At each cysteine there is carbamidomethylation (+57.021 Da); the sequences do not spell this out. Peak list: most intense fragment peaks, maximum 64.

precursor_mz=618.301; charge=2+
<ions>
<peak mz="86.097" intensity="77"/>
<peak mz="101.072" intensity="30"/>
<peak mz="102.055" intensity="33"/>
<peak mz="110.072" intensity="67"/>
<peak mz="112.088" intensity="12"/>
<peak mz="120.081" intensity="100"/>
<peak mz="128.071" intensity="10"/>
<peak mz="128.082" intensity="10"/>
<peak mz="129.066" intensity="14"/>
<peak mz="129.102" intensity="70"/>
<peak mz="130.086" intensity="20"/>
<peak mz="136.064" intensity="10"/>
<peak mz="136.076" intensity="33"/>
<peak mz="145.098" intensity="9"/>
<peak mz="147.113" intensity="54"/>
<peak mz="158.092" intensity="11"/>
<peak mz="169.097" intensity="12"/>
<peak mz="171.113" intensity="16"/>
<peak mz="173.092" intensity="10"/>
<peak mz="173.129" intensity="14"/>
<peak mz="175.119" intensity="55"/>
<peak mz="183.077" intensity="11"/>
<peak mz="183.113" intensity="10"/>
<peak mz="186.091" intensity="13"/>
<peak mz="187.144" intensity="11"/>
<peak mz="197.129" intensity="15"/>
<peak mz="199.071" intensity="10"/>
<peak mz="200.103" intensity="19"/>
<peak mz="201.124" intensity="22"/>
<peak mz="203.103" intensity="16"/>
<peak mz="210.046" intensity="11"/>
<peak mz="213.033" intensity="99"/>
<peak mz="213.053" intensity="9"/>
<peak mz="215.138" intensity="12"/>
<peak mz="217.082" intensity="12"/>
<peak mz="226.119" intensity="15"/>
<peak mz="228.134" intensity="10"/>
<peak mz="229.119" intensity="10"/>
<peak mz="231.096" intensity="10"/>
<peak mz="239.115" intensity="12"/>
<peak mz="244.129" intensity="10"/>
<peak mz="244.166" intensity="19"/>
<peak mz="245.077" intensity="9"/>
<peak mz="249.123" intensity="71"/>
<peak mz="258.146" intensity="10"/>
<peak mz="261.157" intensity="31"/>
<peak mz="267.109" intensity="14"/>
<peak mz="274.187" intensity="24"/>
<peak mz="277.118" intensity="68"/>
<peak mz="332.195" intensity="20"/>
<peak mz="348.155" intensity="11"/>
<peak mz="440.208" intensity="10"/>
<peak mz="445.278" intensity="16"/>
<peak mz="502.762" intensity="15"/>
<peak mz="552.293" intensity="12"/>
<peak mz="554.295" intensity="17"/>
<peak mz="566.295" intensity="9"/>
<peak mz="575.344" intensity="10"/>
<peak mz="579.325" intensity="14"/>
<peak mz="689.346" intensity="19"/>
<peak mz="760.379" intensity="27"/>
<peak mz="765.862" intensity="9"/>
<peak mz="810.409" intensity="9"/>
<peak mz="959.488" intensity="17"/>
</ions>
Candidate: FEAQAN[Deamidated]ELANK
Certainty: high
Modified residues: deamidation on N6
Monoisotopic mass: 1234.5830 Da
Share of listed intensity explained: 46%
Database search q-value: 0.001
Species: Caenorhabditis elegans
Precursor neutral mass: 1234.587 Da
Peak assignments:
mz,ion
86.097,Imm-L/I
101.072,Imm-Q
102.055,Imm-E
120.081,Imm-F
129.102,y1-H2O
130.086,y1-NH3
147.113,y1
244.129,y2-NH3
249.123,a2
261.157,y2
277.118,b2
332.195,y3
348.155,b3
445.278,y4
689.346,y6
760.379,y7
959.488,y9

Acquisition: Organisms in this study: Caenorhabditis elegans and Homo sapiens. Protein digestion was performed with trypsin. Instrument: Q Exactive HF; fragmentation: HCD.